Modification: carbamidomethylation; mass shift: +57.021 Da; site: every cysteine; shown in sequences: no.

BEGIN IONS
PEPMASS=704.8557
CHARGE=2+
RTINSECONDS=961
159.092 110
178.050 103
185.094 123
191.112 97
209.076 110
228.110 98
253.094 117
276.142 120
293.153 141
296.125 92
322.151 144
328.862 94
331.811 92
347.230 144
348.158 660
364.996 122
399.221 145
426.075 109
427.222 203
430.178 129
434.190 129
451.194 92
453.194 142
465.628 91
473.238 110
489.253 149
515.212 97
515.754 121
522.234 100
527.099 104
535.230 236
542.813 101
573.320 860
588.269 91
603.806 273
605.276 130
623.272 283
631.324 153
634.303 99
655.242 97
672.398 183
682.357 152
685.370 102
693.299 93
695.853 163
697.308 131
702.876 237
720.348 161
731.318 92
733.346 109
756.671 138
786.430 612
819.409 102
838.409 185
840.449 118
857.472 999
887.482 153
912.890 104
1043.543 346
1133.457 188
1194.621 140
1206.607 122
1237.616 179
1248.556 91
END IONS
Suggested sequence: TTYWANVPESLK
Confidence: 0.99
Formula: C65H97N15O20 | Precursor error: -4.7 ppm | Intensity explained: 41% | Cleavages seen: 6 of 11 | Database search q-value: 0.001
Fragment ions: 159.09 = imm. W; 185.09 = b2-18; 347.23 = y3; 451.19 = internal TYW; 522.23 = internal TYWA; 535.23 = internal YWAN; 573.32 = y5; 603.81 = y10^2; 623.27 = b5; 695.85 = precursor-18^2; 786.43 = y7; 840.45 = y8-17; 857.47 = y8; 1043.54 = y9; 1206.61 = y10

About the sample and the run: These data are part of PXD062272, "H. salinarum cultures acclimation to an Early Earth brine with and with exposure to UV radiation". The material is from Halobacterium salinarum NRC-1. Experimental condition: strain: NRC-1; material: cell envelope extract; extract: cell envelope proteins, tryptic digest. Digestion: trypsin. Note that the instrument was maXis.